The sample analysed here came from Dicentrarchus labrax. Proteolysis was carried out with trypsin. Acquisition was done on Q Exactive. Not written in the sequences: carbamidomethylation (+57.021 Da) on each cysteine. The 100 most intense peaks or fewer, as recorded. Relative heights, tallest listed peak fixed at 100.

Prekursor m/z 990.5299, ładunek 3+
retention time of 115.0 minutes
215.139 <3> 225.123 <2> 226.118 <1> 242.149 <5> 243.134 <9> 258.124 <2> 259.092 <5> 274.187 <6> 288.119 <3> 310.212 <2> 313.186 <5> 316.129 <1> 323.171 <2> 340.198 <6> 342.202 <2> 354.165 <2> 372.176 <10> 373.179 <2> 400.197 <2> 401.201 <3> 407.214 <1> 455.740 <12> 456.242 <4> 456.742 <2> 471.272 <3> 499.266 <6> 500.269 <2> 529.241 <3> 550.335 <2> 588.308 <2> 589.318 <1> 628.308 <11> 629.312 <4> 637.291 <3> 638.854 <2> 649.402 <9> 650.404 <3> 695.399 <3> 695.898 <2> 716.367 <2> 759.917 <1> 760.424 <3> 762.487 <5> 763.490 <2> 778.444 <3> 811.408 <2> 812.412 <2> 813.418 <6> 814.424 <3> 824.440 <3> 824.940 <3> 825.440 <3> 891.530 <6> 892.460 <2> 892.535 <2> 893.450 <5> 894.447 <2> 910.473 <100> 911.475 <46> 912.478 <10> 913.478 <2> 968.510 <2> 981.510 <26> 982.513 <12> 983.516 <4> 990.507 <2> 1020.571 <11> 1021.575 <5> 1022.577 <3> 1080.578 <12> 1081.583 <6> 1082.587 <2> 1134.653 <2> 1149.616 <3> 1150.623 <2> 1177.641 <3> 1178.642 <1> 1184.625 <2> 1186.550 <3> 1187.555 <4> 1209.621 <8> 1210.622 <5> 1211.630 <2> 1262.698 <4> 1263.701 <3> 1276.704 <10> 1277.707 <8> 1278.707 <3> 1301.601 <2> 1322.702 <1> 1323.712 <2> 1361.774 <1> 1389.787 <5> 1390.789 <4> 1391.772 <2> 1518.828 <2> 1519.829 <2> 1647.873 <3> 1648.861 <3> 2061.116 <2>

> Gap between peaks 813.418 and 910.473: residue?
Subtraction gives 97.055, which matches the residue mass of proline (P) (97.053).

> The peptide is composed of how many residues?
27 residues.

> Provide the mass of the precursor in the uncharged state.
It comes to 2968.568 Da, via (m/z − 1.00728) × 3.

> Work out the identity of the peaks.
274.187 = y2, 588.308 = y5, 716.367 = y6, 813.418 = y7, 407.214 = y7^2+, 910.473 = y8, 455.740 = y8^2+, 981.510 = y9, 1080.578 = y10, 1209.621 = y11, 1322.702 = y12, 242.149 = b3, 313.186 = b4, 499.266 = b5, 628.308 = b6, 1177.641 = b11, 1276.704 = b12, 638.854 = b12^2+, 1389.787 = b13, 695.399 = b13^2+, 1518.828 = b14, 759.917 = b14^2+, 1647.873 = b15, 824.440 = b15^2+, 892.460 = y8-H2O, 893.450 = y8-NH3, 471.272 = a5, 215.139 = internal IE-CO, 225.123 = internal IE-H2O, 226.118 = internal PQ, 243.134 = internal IE, 258.124 = internal AW, 259.092 = internal EE, 310.212 = internal PLV, 316.129 = internal WE, 323.171 = internal PPQ, 340.198 = internal PNK, 342.202 = internal VIE, 354.165 = internal IEE-H2O, 372.176 = internal IEE, 550.335 = internal PNKPL, 637.291 = internal PPQANE, 649.402 = internal PNKPLV, 373.179 = internal IEE 13C, 456.242 = y8^2+ 13C, 456.742 = y8^2+ 13C2, 500.269 = b5 13C, 629.312 = b6 13C, 650.404 = internal PNKPLV 13C, 695.898 = b13^2+ 13C, 814.424 = y7 13C, 824.940 = b15^2+ 13C, 825.440 = b15^2+ 13C2, 894.447 = y8-NH3 13C, 911.475 = y8 13C, 912.478 = y8 13C2, 913.478 = y8 13C3, 982.513 = y9 13C, 983.516 = y9 13C2, 1081.583 = y10 13C, 1082.587 = y10 13C2, 1178.642 = b11 13C, 1210.622 = y11 13C, 1211.630 = y11 13C2, 1277.707 = b12 13C, 1278.707 = b12 13C2, 1323.712 = y12 13C, 1390.789 = b13 13C, 1519.829 = b14 13C

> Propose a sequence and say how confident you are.
1. AAVAWEPNKPLVIEEIEVAPPQANEVR [confident, 99%]

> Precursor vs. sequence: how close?
Calc. m/z 990.5292, error +0.7 ppm.